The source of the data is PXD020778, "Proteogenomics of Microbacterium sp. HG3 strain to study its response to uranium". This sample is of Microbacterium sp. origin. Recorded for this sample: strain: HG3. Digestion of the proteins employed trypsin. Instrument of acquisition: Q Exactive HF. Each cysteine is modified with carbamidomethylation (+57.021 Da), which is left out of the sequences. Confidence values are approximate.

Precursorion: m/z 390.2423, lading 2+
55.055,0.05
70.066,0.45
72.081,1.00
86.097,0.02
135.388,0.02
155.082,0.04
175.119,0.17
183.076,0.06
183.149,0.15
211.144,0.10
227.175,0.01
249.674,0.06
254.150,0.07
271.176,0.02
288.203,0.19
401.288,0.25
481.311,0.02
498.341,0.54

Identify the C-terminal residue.
That is arginine (R).

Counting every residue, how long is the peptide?
A total of 7 residues.

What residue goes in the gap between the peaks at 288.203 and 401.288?
Gap of 113.085 observed, consistent with residue mass 113.084 for leucine or isoleucine (L/I).

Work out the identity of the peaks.
175.119	y1 +R
288.203	y2 +L
401.288	y3 +L
498.341	y4 +P
249.674	y4++
183.076	b2 +[-17.0265]-QA
271.176	y2-NH3
481.311	y4-NH3
155.082	a2
254.150	a3
183.149	internal PL-CO
211.144	internal PL
227.175	internal LL
70.066	immonium P
72.081	immonium V
86.097	immonium L/I

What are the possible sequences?
[-17.0265]-QAVPLLR (prob. 0.99)

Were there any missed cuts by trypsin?
Zero.

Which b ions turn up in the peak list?
b2.

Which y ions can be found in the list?
y1, y2, y3 and y4.

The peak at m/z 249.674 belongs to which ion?
At m/z 249.674: y4++, corresponding to the last 4 residues (PLLR), charge 2+.